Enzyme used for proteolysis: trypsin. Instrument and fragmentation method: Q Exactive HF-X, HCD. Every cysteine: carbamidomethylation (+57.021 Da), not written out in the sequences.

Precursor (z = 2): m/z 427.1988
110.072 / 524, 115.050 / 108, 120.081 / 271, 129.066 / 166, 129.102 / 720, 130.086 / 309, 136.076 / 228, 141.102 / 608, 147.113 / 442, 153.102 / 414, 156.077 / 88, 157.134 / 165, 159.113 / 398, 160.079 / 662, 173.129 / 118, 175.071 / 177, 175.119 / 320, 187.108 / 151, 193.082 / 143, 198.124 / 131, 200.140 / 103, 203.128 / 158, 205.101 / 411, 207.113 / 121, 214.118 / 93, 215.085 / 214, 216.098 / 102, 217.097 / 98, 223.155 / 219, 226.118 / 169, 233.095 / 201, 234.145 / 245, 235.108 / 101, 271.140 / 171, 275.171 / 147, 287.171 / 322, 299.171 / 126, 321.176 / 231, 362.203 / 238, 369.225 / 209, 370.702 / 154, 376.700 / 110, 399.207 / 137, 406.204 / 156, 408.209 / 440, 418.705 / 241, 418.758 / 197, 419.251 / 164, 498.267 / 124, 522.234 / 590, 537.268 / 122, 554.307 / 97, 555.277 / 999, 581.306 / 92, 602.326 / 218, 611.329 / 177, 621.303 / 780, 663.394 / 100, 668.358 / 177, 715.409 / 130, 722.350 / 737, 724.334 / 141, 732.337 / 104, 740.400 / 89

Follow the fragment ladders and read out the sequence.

From precursor m/z 427.1988 and charge 2+, the neutral mass comes to 852.383 Da.

The y ions, taken from the C-terminus, build up from water plus a proton (19.018):
y1 147.113: +128.095 = K
y? 275.171: +128.058 = possibly Q, or A + G
y? 362.203: +87.032 = S
y? 522.234: +160.031 = C(+57.02)
y? 621.303: +99.069 = V
y? 722.350: +101.047 = T
From: last y ion; to: whole peptide (MH+); difference: 131.04 = M

Reading, N- to C-terminus: MTVCS<128.058>K (unresolved stretches are given as masses).

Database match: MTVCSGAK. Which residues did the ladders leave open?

128.058 = GA (calculated 128.059)
Whole peptide: calculated 852.383 Da, measured 852.383.

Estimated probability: 0.99
Interpreted peaks:
  147.113 y1+
  275.171 y3+
  362.203 y4+
  522.234 y5+
  621.303 y6+
  722.350 y7+
  233.095 b2+
  129.102 y1-H2O+
  130.086 y1-NH3+
  200.140 y2-H2O+
  215.085 b2-H2O+
  205.101 a2+
  216.098 int(SGA)